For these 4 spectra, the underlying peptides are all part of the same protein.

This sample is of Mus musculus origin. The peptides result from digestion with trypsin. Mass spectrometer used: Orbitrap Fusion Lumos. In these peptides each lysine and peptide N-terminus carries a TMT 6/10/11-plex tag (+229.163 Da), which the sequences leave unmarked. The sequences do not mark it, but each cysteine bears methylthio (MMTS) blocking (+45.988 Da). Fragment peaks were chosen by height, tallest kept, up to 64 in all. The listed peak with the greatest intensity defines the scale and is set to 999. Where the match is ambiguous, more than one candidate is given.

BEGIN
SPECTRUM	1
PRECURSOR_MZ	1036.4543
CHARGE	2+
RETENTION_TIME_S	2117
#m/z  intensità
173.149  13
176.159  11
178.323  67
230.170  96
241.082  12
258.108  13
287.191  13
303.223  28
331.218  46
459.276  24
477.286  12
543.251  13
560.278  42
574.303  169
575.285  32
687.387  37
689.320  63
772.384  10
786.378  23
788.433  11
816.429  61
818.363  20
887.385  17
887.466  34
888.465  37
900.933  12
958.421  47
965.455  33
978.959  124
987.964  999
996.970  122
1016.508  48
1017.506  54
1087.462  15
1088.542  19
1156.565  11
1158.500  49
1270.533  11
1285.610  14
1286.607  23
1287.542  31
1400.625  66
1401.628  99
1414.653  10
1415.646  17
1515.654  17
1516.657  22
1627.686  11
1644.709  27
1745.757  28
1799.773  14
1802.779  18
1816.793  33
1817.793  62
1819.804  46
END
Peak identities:
560.278 y4
689.320 y5 +E
818.363 y6 +E
331.218 b1 +T
459.276 b2 +Q
574.303 b3 +D
687.387 b4 +I
816.429 b5 +E
887.466 b6 +A
1016.508 b7 +E
258.108 y2-18
543.251 y4-17
887.385 y7-98
958.421 y8-98
1087.462 y9-98
1158.500 y10-98
1287.542 y11-98
1400.625 y12-98
1515.654 y13-98
1156.565 b9-98
1285.610 b10-98
1414.653 b11-98
303.223 a1
788.433 a5
230.170 tag ion
888.465 b6 M+1
1017.506 b7 M+1
1401.628 y12-98 M+1
1415.646 b11-98 M+1
1516.657 y13-98 M+1
Peptide matches:
- TQDIEAEAS(+79.97)EERQQE: near certain, 99%

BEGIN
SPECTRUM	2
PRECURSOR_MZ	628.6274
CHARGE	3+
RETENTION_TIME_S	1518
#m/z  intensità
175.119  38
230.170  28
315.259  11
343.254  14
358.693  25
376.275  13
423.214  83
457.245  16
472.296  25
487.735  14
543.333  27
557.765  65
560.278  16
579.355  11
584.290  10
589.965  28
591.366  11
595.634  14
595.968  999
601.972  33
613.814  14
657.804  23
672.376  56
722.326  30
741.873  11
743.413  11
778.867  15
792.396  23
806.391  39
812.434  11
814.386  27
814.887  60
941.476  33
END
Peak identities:
175.119 y1 +R
560.278 y4 +QQE
358.693 y5(2+) +R
423.214 y6(2+) +E
487.735 y7(2+) +E
343.254 b1 +I
472.296 b2 +E
543.333 b3 +A
672.376 b4 +E
743.413 b5 +A
557.765 y9-98(2+)
657.804 y11-98(2+)
722.326 y12-98(2+)
812.434 b6-98
941.476 b7-98
613.814 b9-98(2+)
741.873 b11-98(2+)
806.391 b12-98(2+)
315.259 a1
595.968 parent-98(3+)
230.170 tag ion
Peptide matches:
- IEAEAS(+79.97)EERQQER: near certain, 99%

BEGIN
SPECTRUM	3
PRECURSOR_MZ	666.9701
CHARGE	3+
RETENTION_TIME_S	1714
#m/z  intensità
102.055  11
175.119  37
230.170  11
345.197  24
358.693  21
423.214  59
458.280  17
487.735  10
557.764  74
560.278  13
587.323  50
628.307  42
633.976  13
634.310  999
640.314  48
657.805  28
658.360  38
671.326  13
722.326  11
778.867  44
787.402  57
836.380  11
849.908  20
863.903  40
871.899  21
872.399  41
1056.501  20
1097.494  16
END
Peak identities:
175.119 y1 +R
560.278 y4 +QQE
358.693 y5(2+) +R
423.214 y6(2+) +E
487.735 y7(2+) +E
345.197 b1 +D
458.280 b2 +I
587.323 b3 +E
658.360 b4 +A
787.402 b5 +E
557.764 y9-98(2+)
657.805 y11-98(2+)
722.326 y12-98(2+)
778.867 y13-98(2+)
1056.501 b8-98
671.326 b10-98(2+)
863.903 b13-98(2+)
634.310 parent-98(3+)
102.055 imm E
230.170 tag ion
Peptide matches:
- DIEAEAS(+79.97)EERQQER: near certain, 99%

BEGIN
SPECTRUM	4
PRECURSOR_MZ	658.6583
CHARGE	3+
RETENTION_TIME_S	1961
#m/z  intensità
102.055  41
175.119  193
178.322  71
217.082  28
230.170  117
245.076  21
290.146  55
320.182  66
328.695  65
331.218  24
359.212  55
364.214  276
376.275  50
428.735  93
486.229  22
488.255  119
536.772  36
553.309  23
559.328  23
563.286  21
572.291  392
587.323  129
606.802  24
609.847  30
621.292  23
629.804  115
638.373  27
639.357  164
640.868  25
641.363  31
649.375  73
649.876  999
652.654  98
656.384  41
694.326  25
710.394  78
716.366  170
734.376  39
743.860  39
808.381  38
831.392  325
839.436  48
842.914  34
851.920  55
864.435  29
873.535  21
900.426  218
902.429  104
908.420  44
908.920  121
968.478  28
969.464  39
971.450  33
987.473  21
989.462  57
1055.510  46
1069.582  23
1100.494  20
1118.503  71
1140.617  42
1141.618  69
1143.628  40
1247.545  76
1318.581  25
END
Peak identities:
175.119 y1 +R
290.146 y2 +D
559.328 y4 +LR
656.384 y5 +P
328.695 y5(2+)
364.214 y6(2+) +A
428.735 y7(2+) +E
536.772 y9(2+) +SE
572.291 y10(2+) +A
629.804 y11(2+) +D
694.326 y12(2+) +E
743.860 y13(2+) +V
808.381 y14(2+) +E
359.212 b1 +E
488.255 b2 +E
587.323 b3 +V
716.366 b4 +E
831.392 b5 +D
902.429 b6 +A
989.462 b7 +S
1118.503 b8 +E
1247.545 b9 +E
1318.581 b10 +A
842.914 b13(2+) +PLR
900.426 b14(2+) +D
638.373 y5-18
639.357 y5-17
320.182 y5-17(2+)
710.394 y6-17
839.436 y7-17
968.478 y8-17
1055.510 y9-17
563.286 y10-18(2+)
621.292 y11-17(2+)
971.450 b7-18
1100.494 b8-18
331.218 a1
652.654 parent-18(3+)
217.082 int SE
245.076 int ED
102.055 imm E
230.170 tag ion
Peptide matches:
- EEVEDASEEAPLRDR: near certain, 99%

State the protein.
Isoform 2 of Sarcalumenin (Srl, Q7TQ48-1).

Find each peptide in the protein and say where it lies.
TQDIEAEASEERQQE (434-448), DIEAEASEERQQER (436-449), IEAEASEERQQER (437-449), EEVEDASEEAPLRDR (458-472).

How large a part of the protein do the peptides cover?
The protein has 910 residues and they cover 31 of them (3%).